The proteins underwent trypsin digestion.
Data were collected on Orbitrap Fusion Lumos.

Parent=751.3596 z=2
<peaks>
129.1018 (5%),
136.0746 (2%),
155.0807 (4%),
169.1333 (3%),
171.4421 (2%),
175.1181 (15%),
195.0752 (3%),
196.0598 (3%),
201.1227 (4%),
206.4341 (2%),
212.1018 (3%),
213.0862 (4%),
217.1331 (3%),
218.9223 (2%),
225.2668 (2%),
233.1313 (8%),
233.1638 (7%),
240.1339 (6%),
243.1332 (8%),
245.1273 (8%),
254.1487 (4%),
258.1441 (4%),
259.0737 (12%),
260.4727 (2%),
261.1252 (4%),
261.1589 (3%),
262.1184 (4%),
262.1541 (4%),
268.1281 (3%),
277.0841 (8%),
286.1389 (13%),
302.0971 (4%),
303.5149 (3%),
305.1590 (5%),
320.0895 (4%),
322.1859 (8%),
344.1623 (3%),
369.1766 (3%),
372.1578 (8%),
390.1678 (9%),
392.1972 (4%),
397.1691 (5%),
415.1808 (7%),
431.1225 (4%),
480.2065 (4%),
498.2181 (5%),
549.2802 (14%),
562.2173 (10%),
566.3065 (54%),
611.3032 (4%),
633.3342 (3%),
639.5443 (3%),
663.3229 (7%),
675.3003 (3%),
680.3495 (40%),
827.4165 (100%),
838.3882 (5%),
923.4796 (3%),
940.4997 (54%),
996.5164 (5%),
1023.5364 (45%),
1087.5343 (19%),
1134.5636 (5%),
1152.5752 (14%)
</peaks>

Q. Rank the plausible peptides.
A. GDLEM[+15.9949]IFNPFFR (99%)

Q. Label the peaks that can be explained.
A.
175.12  y(1)
212.10  internal NP
217.13  internal PF-CO
233.13  internal M[+15.9949]I-CO
233.16  internal IF-CO
243.13  internal LE
245.13  internal PF
258.14  a(3)
259.07  internal EM[+15.9949]-H2O
261.13  internal M[+15.9949]I
261.16  internal IF
262.12  internal FN
268.13  b(3)-H2O
277.08  internal EM[+15.9949]
286.14  b(3)
305.16  y(2)-NH3
322.19  y(2)
372.16  internal LEM[+15.9949]-H2O
390.17  internal LEM[+15.9949]
392.20  internal PFF
397.17  b(4)-H2O
415.18  b(4)
498.22  b(5)-CH4SO
549.28  y(4)-NH3
562.22  b(5)
566.31  y(4)
611.30  b(6)-CH4SO
663.32  y(5)-NH3
675.30  b(6)
680.35  y(5)
827.42  y(6)
923.48  y(7)-NH3
940.50  y(7)
1023.54  y(8)-CH4SO
1087.53  y(8)
1152.58  y(9)-CH4SO

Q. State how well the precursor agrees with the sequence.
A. The error is -1.7 ppm relative to the theoretical m/z of 751.3608.